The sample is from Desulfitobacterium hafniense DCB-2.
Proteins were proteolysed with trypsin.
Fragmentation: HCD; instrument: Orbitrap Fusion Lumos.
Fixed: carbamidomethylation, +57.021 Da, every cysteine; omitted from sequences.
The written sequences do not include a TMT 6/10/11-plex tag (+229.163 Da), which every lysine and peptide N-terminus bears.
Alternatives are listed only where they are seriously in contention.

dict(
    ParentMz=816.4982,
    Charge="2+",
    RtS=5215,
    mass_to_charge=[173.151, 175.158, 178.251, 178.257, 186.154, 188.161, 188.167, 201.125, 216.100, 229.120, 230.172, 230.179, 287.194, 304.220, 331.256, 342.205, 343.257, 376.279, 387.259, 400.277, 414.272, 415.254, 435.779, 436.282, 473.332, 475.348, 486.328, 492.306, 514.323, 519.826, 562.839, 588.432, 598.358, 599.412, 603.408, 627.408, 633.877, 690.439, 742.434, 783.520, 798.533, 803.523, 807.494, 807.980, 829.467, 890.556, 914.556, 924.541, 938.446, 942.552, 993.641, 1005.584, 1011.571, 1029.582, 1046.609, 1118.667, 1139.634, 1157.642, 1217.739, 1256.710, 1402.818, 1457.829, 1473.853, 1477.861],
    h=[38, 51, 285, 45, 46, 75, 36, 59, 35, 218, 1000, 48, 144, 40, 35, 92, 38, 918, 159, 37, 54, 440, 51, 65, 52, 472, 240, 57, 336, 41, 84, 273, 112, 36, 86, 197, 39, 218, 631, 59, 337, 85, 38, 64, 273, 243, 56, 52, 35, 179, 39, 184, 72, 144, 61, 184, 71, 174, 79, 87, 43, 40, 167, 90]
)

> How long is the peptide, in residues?
Number of residues: 11.

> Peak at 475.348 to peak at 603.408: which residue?
gap=128.060; residue=glutamine (Q); residue mass=128.059

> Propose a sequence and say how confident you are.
{"GQVIDSLSQVK": "high, 99%"}

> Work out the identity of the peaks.
ion	m/z
intact tag	230.172
y1	376.279
b5	742.434
y2	475.348
b2	415.254
b3	514.323
b6	829.467
y6	890.556
a3	486.328
y4	690.439
int ID	229.120
b4	627.408
y7	1005.584
y8	1118.667
b7	942.552
b9	1157.642
a2	387.259
b1	287.194
b8	1029.582
b10	1256.710
y3	603.408
y5	803.523
y9	1217.739
b8-18	1011.571
b9-18	1139.634
precursor-17(2+)	807.980
int SL	201.125
a7	914.556
b7-18	924.541
precursor-18(2+)	807.494
a4	599.412
int SQ	216.100

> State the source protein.
Uncharacterized protein (Dhaf_2753, B8FWG6), residues 43 to 53.

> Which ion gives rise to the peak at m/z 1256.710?
The signal at m/z 1256.710 is annotated b10: the first 10 residues (GQVIDSLSQV), charge 1+.

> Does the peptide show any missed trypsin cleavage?
None were missed.

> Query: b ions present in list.
b1, b2, b3, b4, b5, b6, b7, b8, b9 and b10.